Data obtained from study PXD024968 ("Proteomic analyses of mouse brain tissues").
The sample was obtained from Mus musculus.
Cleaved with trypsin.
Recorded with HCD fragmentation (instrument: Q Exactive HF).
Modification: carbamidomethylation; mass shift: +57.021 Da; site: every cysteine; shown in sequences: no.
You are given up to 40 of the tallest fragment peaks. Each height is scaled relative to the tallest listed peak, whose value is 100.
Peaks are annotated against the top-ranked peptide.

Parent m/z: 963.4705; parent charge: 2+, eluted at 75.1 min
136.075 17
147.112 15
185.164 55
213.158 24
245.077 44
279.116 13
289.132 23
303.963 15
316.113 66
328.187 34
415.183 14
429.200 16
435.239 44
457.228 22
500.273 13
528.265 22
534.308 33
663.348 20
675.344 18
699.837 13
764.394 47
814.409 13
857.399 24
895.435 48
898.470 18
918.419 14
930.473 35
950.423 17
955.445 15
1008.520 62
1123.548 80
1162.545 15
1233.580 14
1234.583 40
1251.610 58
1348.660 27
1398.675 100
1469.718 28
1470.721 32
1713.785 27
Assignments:
* 147.112 = y1+
* 185.164 = a2+
* 213.158 = b2+
* 245.077 = int. DE
* 289.132 = int. CK
* 316.113 = int. DEA
* 328.187 = b3+
* 415.183 = int. VDEA
* 435.239 = y3+
* 457.228 = b4+
* 500.273 = a5+
* 528.265 = b5+
* 534.308 = y4+
* 663.348 = y5+
* 675.344 = b6+
* 699.837 = y11++
* 764.394 = y6+
* 857.399 = y14++
* 895.435 = y7+
* 918.419 = b8+
* 1008.520 = y8+
* 1123.548 = y9+
* 1162.545 = b10+
* 1233.580 = y10-H2O+
* 1234.583 = y10-NH3+
* 1251.610 = y10+
* 1398.675 = y11+
* 1469.718 = y12+
* 1470.721 = y12+ isotope
* 1713.785 = y14+
Matches:
  LVDEAFQDLMTEVCKK, probability 99%
Modified residues: only the fixed ones
Chemical formula: C83H136N20O28S2
Error: -0.5 ppm
Bonds covered: 13 of 15
Source protein: Myomesin-1 (Myom1, Q62234)
Species: Mus musculus
Neutral mass: 1924.926 Da
Order not fixed by the main ion series: L1-V2, C14-K15